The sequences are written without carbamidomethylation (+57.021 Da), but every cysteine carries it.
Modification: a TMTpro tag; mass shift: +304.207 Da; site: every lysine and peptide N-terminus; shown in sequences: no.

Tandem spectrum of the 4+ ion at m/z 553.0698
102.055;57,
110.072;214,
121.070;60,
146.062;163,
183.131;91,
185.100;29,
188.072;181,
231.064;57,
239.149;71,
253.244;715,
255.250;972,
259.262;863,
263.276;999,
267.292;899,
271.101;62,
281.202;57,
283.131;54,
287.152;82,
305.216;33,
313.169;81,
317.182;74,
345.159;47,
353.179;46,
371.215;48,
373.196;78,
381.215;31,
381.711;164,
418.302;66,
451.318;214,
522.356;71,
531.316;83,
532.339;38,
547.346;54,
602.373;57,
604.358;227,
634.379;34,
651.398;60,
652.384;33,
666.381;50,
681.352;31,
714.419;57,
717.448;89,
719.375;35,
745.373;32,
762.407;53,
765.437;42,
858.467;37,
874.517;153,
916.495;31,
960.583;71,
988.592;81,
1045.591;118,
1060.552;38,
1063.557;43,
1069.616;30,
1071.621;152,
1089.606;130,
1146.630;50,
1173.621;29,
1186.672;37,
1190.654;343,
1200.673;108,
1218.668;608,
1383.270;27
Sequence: ARDDLITELLNEAK (secure, 99%)
Formula: C84[13C]14H167N21[15N]4O31 | Calculated monoisotopic mass: 2208.2611 Da | Observed mass: 2208.250 Da | Order taken from the database: A1-D4
What each peak is: [(102.055, "Imm-E"), (305.216, "tag ion"), (373.196, "b4-NH3^2"), (381.711, "b4^2"), (451.318, "y1"), (522.356, "y2"), (634.379, "y3-NH3"), (651.398, "y3"), (666.381, "b9^2"), (714.419, "b10-NH3^2"), (745.373, "b4-NH3"), (762.407, "b4"), (765.437, "y4"), (858.467, "b5-NH3"), (960.583, "a6"), (988.592, "b6"), (1071.621, "b7-H2O"), (1089.606, "b7"), (1200.673, "b8-H2O"), (1218.668, "b8")]

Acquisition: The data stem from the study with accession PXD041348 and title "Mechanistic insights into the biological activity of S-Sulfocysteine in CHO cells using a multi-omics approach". The sample originates from Cricetulus griseus. Recorded for this sample: run type: fraction series; strain: CHO-K1 GS; material: cells; extract: tryptic peptides, high pH reversed-phase fraction; fraction: fraction 3. The protease used was trypsin. The instrument in this experiment was timsTOF Pro.